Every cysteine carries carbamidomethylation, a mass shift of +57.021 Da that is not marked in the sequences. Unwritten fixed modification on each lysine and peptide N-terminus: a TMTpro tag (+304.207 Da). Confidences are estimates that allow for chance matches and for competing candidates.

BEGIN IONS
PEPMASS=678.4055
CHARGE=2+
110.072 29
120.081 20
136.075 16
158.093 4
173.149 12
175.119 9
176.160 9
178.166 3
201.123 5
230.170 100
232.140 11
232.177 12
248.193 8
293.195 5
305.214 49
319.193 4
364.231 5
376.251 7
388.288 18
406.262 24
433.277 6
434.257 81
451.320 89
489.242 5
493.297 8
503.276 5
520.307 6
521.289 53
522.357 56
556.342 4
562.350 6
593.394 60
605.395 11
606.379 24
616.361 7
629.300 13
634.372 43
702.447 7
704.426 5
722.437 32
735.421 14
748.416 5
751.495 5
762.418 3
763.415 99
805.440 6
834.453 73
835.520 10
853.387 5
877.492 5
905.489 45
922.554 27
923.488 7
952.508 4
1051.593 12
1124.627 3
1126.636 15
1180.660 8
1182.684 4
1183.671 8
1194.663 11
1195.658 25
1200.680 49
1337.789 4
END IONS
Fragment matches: 201.123 -> int(SL), 305.214 -> whole tag, 406.262 -> a1, 434.257 -> b1, 451.320 -> y1, 493.297 -> a2, 503.276 -> b2-H2O, 521.289 -> b2, 522.357 -> y2, 593.394 -> y3, 606.379 -> a3, 616.361 -> b3-H2O, 634.372 -> b3, 704.426 -> y4-H2O, 722.437 -> y4, 735.421 -> a4, 763.415 -> b4, 834.453 -> b5, 835.520 -> y5, 877.492 -> a6, 905.489 -> b6, 922.554 -> y6
Proposed sequence: ESLEAAK
Match probability: 99%
Chemical formula: C47[13C]14H104N10[15N]4O19
Monoisotopic mass: 1354.7953 Da
Precursor mass error: +0.8 ppm
Bond coverage: 6 of 6
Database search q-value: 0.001

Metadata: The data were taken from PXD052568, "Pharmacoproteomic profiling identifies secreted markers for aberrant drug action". The sample was sourced from Homo sapiens. The sample: strain: HepaRG. Proteins were cut into peptides with trypsin.